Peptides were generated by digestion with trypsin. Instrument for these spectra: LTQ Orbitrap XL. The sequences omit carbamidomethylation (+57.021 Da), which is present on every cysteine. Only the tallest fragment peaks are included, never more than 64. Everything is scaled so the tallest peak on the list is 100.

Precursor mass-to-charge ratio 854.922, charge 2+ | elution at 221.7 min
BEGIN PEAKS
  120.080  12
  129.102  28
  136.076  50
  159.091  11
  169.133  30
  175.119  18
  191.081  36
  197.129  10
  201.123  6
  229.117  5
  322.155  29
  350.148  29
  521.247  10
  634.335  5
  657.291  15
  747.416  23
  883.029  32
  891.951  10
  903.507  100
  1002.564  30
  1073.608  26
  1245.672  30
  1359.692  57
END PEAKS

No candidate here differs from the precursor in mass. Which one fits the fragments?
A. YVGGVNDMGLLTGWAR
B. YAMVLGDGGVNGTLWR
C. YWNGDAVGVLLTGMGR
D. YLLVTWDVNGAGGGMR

YWNGDAVGVLLTGMGR, option C. Matched b and y ions stand at 1 for A, 1 for B, 10 for C and 1 for D.

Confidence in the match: 0.90
Peak assignments:
136.076 → Y immonium
159.091 → W immonium
175.119 → y1
322.155 → a2
350.148 → b2
521.247 → y5
634.335 → y6
747.416 → y7
903.507 → y9
1002.564 → y10
1073.608 → y11
1245.672 → y13
1359.692 → y14